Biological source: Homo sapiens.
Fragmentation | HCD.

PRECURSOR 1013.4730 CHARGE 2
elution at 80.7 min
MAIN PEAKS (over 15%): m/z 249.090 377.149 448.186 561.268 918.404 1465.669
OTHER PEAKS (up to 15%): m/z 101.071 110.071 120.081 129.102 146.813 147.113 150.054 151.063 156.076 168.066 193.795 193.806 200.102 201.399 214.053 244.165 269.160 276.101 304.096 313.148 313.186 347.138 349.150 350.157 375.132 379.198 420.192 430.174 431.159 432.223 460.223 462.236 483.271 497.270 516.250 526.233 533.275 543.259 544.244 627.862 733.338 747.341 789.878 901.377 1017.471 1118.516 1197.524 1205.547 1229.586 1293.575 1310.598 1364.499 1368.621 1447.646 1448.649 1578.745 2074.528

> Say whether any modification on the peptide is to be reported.
Yes, it carries oxidation on M2.

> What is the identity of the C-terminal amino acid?
Histidine (H).

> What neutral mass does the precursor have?
It comes to 2024.931 Da, via (m/z − 1.00728) × 2.

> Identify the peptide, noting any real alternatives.
#1 TM(+15.99)QALPYSTVGNSNNYLH - 99%

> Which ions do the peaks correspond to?
101.071 imm(Q); 110.071 imm(H); 156.076 y1+; 200.102 int QA; 249.090 b2+; 269.160 y2+; 276.101 int M(+15.99)Q; 313.148 b3-CH4SO+; 313.186 int QAL; 347.138 int M(+15.99)QA; 349.150 a3+; 377.149 b3+; 420.192 a4+; 430.174 b4-H2O+; 431.159 b4-NH3+; 432.223 y3+; 448.186 b4+; 460.223 int M(+15.99)QAL; 497.270 b5-CH4SO+; 533.275 a5+; 543.259 b5-H2O+; 544.244 b5-NH3+; 561.268 b5+; 733.338 y13++; 747.341 y6+; 789.878 y14++; 901.377 y8-NH3+; 918.404 y8+; 1017.471 y9+; 1118.516 y10+; 1205.547 y11+; 1368.621 y12+; 1447.646 y13-H2O+; 1448.649 y13-NH3+; 1465.669 y13+; 1578.745 y14+

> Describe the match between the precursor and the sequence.
The calculated m/z is 1013.4704, so the error is +2.6 ppm.

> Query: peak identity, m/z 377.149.
m/z 377.149: b3+, the first 3 residues (TMQ), charge 1+.

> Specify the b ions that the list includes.
b2, b3, b4 and b5.

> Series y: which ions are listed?
y1, y2, y3, y6, y8, y9, y10, y11, y12, y13 and y14.